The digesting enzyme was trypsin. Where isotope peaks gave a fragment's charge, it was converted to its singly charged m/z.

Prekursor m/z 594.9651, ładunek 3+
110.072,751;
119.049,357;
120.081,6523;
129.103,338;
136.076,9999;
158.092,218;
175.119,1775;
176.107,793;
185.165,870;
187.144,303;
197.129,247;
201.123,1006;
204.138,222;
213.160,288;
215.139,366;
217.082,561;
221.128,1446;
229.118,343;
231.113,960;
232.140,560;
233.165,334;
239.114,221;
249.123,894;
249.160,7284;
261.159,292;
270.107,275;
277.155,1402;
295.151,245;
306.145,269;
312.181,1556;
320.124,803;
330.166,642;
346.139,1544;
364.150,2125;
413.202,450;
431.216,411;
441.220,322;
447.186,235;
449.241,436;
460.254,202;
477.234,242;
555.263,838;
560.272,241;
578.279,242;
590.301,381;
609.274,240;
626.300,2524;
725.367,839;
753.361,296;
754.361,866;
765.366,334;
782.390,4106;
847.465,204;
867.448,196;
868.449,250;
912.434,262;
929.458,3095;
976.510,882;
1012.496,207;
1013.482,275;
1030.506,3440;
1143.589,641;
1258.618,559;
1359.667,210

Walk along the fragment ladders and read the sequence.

Precursor at m/z 594.9651 and 3+, hence neutral mass 1781.873 Da.

The y ions, taken from the C-terminus, build up from water plus a proton (19.018):
y1 175.119: +156.101 = R
y2 312.181: +137.062 = H
y3 441.220: +129.039 = E
y4 555.263: +114.043 = N
y5 626.300: +71.037 = A
y6 725.367: +99.067 = V
y7 782.390: +57.023 = G
y8 929.458: +147.068 = F
y9 1030.506: +101.048 = T
y10 1143.589: +113.083 = L/I
y11 1258.618: +115.029 = D
y12 1359.667: +101.049 = T
Remainder from the last y ion to MH+: 423.21 = residues not identified by this step

Putting the steps together: <423.21>TDLTFGVANEHR. This is not a full sequence. L = Leu or Ile.

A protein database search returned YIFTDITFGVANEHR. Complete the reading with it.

423.21: YIF, 423.216 by calculation
Whole peptide: calculated 1781.874 Da, measured 1781.873.

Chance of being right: 99%
Annotation:
immonium H: 110.072
immonium F: 120.081
immonium Y: 136.076
y1-NH3: 158.092
y1: 175.119
int. IT-CO: 187.144
int. IT-H2O: 197.129
int. DI-CO: 201.123
int. IT: 215.139
int. TD: 217.082
int. FT-CO: 221.128
int. DI: 229.118
int. FT-H2O: 231.113
int. IF-CO: 233.165
int. FT: 249.123
a2: 249.160
int. IF: 261.159
b2: 277.155
y2-NH3: 295.151
int. TFG: 306.145
y2: 312.181
int. TDI: 330.166
int. FTD-H2O: 346.139
int. FTD: 364.150
int. TDIT: 431.216
y3: 441.220
int. IFTD: 477.234
y4: 555.263
y5-NH3: 609.274
y5: 626.300
y6: 725.367
y7-NH3: 765.366
y7: 782.390
y8-NH3: 912.434
y8: 929.458
y9-H2O: 1012.496
y9-NH3: 1013.482
y9: 1030.506
y10: 1143.589
y11: 1258.618
y12: 1359.667